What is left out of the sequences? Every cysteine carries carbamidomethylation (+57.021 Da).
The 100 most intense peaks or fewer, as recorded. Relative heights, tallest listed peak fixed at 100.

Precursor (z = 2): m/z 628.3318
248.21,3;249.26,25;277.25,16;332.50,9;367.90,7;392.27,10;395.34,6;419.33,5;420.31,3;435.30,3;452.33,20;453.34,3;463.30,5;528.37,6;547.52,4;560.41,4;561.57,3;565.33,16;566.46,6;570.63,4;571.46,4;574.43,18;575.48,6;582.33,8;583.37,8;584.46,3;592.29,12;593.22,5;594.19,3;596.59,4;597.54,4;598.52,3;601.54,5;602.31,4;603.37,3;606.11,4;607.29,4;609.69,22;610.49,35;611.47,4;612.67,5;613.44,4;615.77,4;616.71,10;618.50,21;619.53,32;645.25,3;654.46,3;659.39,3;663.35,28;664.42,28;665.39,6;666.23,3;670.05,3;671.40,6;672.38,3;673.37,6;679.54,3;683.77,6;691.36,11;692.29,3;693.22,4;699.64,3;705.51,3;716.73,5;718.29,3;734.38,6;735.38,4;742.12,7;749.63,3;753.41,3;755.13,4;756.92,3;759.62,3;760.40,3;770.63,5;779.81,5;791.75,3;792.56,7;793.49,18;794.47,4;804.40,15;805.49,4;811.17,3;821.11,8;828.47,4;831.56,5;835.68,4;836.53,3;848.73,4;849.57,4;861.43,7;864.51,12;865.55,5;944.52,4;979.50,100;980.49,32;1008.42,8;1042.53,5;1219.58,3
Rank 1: YIDAEVIGFTK
Assignment confidence: 99%
Explained intensity: 53% | Bond coverage: 8 of 10 | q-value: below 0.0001 | Neutral mass: 1254.649 Da | Order not shown by the fragments: Y1-I2, T10-K11
Interpreted peaks: 248.21 [y2]; 249.26 [a2]; 277.25 [b2]; 392.27 [b3]; 395.34 [y3]; 452.33 [y4]; 453.34 [y4 13C]; 463.30 [b4]; 565.33 [y5]; 566.46 [y5 13C]; 592.29 [b5]; 593.22 [b5 13C]; 619.53 [precursor-H2O^2+]; 663.35 [a6]; 664.42 [y6]; 665.39 [y6 13C]; 673.37 [b6-H2O]; 691.36 [b6]; 692.29 [b6 13C]; 793.49 [y7]; 794.47 [y7 13C]; 804.40 [b7]; 805.49 [b7 13C]; 861.43 [b8]; 864.51 [y8]; 865.55 [y8 13C]; 979.50 [y9]; 980.49 [y9 13C]

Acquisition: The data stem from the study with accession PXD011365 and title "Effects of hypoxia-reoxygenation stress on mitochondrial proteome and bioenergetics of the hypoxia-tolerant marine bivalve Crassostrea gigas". Biological source: Magallana gigas. Digestion was done with trypsin. Fragment masses are of low resolution, good to about 0.5 m/z.